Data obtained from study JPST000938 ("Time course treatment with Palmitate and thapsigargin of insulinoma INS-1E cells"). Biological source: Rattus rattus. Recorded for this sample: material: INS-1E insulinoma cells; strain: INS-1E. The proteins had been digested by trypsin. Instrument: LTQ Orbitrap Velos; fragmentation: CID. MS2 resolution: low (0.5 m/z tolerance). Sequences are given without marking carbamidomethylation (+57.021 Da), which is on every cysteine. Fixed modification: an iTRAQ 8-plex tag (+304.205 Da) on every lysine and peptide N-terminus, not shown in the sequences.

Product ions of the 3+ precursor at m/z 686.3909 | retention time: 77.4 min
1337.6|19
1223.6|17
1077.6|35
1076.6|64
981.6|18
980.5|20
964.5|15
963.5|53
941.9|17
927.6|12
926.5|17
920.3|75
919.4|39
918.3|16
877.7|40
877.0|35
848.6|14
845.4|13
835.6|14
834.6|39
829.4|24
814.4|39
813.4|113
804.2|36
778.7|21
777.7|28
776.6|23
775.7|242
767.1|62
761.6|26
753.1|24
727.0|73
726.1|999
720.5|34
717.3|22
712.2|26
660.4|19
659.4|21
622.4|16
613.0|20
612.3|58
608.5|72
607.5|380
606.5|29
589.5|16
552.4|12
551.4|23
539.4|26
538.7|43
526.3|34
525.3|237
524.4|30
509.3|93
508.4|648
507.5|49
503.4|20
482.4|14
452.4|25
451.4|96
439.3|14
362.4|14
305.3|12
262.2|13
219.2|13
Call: GYPPEDIFNLVGK (confidence 99%)
Elemental formula: C82[13C]14H149N21[15N]2O26
Calculated monoisotopic mass: 2056.1455 Da
Error: +2.6 ppm
Backbone bonds with an ion: 9 of 12
Order taken from the database: G1-Y2, P4-D6
Ion assignments:
ion	m/z
y1	451.4
y2	508.4
y3	607.5
y4	720.5
y5	834.6
b2	525.3
b3	622.4
b6	963.5
b7	1076.6
b8	1223.6
b8++	612.3
b10++	726.1
b11++	775.7
b12++	804.2
y1 isotope	452.4
y2 isotope	509.3
b2 isotope	526.3
y3 isotope	608.5
y5 isotope	835.6
b6 isotope	964.5
b7 isotope	1077.6